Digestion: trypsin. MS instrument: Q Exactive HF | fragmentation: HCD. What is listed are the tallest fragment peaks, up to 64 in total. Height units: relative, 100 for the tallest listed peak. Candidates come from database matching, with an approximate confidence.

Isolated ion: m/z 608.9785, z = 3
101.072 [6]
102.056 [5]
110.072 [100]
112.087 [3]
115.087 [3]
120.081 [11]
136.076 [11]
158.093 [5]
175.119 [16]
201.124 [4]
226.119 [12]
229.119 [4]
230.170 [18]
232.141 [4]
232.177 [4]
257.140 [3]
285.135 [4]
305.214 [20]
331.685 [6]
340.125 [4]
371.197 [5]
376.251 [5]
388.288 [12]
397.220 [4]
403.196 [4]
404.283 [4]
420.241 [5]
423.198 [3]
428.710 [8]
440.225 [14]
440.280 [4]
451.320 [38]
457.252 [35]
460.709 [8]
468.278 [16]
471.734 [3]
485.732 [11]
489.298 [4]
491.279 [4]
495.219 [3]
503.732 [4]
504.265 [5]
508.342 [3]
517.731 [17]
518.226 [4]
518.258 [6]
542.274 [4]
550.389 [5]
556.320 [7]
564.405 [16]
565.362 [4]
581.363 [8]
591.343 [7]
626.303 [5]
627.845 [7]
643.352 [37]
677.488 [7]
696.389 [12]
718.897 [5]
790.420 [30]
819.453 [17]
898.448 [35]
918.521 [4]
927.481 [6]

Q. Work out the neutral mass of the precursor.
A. 1823.914 Da = 3 × (m/z − 1.00728).

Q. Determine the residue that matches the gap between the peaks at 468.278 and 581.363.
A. They sit 113.085 apart, and that matches leucine or isoleucine (L/I) (residue mass 113.084).

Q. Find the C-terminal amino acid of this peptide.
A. The residue is arginine (R).

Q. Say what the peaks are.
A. y1+ +R at 175.12, y2+ +G at 232.14, y4+ +PQ at 457.25, y5+ +V at 556.32, y6+ +S at 643.35, y7+ +F at 790.42, y8+ +H at 927.48, b1+ +[TMTpro]-Y at 468.28, b2+ +I at 581.36, b3+ +D at 696.39, b5+ +SD at 898.45, b6++ +H at 518.26, y1-NH3+ at 158.09, y4-NH3+ at 440.23, b8-H2O++ at 626.30, a1+ at 440.28, int. ID-CO at 201.12, int. PQ at 226.12, int. ID at 229.12, int. HF-CO at 257.14, int. HF at 285.14, int. SDH at 340.13, imm(Q) at 101.07, imm(H) at 110.07, imm(R-NH3) at 112.09, imm(F) at 120.08, imm(Y) at 136.08, whole tag at 305.21

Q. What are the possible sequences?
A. [TMTpro]-YIDSDHFSVPQGR
How sure: secure, 99%

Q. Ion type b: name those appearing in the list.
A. b1, b2, b3, b5 and b6.

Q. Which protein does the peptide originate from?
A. Protein BIIDXI (BDX, Q8LAR0), residues 239 to 251; the same sequence is also encoded elsewhere (other genes: 2).

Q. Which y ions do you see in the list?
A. y1, y2, y4, y5, y6, y7 and y8.